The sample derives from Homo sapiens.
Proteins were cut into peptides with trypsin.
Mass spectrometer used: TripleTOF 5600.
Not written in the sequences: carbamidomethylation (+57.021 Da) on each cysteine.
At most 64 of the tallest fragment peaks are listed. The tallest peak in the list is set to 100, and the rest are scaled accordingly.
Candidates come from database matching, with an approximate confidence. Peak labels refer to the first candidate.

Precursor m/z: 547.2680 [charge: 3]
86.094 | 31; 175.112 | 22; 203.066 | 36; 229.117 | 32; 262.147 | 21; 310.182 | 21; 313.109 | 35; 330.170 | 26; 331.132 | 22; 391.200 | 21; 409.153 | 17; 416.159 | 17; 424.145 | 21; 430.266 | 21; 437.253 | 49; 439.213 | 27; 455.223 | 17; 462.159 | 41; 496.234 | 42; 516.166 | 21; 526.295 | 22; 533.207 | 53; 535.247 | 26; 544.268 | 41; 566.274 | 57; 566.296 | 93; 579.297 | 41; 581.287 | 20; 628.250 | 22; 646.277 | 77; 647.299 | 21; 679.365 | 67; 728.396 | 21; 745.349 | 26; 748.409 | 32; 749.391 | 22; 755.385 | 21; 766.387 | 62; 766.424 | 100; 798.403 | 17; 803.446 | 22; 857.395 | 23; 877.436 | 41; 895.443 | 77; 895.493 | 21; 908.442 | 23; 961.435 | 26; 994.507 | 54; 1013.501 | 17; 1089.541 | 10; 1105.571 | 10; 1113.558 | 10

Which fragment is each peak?
437.253: y3 +YVR, 566.296: y4 +E, 679.365: y5 +L, 766.424: y6 +S, 895.443: y7 +E, 994.507: y8 +V, 203.066: b2 +DS, 462.159: b4 +QM, 533.207: b5 +A, 646.277: b6 +L, 745.349: b7 +V, 961.435: b9 +ES, 748.409: y6-H2O, 749.391: y6-NH3, 877.436: y7-H2O, 439.213: y7-H2O²⁺, 313.109: b3-H2O, 516.166: b5-NH3, 229.117: internal VE, 86.094: immonium L/I

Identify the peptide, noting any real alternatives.
DSQMALVESLEYVR, 0.99

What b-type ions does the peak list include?
b2, b4, b5, b6, b7 and b9.

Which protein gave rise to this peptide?
Midasin (MDN1, Q9NU22), residues 4454 to 4467.